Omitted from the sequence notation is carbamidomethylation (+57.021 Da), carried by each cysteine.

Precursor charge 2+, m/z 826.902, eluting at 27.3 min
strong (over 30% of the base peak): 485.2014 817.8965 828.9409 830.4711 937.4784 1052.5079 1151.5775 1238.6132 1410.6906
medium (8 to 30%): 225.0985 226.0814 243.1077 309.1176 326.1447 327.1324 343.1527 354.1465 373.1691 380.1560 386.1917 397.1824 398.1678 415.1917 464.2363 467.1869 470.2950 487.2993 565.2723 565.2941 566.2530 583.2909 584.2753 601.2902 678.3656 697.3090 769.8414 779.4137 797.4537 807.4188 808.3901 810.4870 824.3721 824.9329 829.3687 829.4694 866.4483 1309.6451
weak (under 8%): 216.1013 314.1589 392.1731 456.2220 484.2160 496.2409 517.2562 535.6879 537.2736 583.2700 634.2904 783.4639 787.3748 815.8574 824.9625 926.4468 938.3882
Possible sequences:
1. QNTASVDASTTLSTEK (0.99)
Modifications: none | Molecular formula: C66H113N19O30 | Calculated mass: 1651.7901 Da | Share of listed intensity explained: 57% | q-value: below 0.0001 | Neutral mass: 1651.789 Da | Order not shown by the fragments: Q1-N2, T11-L12, S13-K16
Fragment ions: y4 (464.24), y6 (678.37), y7 (779.41), y8 (866.45), y9 (937.48), y10 (1052.51), y11 (1151.58), y12 (1238.61), y13 (1309.65), y14 (1410.69), b2 (243.11), b4 (415.19), b6 (601.29), b2-H2O (225.10), b2-NH3 (226.08), b3-H2O (326.14), b3-NH3 (327.13), b4-H2O (397.18), b4-NH3 (398.17), b5-H2O (484.22), b5-NH3 (485.20), b6-H2O (583.29), b6-NH3 (584.28), precursor-H2O++ (817.90), internal-ASVD (373.17)

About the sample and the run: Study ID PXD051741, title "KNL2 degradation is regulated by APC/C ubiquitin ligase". Sample: Arabidopsis thaliana. Sample conditions: extract: IgG bead affinity purification, in-gel tryptic digest. Protease for the digest: trypsin. Analysis was carried out on maXis.